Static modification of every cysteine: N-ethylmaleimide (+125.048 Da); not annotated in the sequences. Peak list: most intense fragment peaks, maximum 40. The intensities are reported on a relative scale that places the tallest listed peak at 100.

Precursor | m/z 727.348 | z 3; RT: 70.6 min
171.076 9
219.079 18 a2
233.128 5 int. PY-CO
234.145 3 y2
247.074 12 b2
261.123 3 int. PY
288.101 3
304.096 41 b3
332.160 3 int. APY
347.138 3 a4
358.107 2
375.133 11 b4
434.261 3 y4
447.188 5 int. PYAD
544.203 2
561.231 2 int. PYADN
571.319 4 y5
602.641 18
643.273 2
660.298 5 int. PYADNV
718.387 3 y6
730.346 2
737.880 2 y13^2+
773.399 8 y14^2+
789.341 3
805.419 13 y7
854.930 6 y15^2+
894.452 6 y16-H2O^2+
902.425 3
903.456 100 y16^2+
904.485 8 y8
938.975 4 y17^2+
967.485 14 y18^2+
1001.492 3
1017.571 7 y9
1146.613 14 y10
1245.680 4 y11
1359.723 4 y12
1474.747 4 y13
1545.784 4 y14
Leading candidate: DMGAPYADNVELVSFHSISK
ID confidence: high, 99%
PTMs: none; Formula: C96H146N24O32S; Bond coverage: 16 of 19; Precursor neutral mass: 2179.022 Da

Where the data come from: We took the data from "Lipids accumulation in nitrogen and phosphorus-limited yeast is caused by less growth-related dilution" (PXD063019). Species in the dataset: Yarrowia lipolytica and Rhodotorula toruloides. Sample conditions: strain: IFO0880; material: cells; method: label-free data-dependent acquisition, Orbitrap Fusion Lumos. The digestion used trypsin. The fragments were produced by HCD.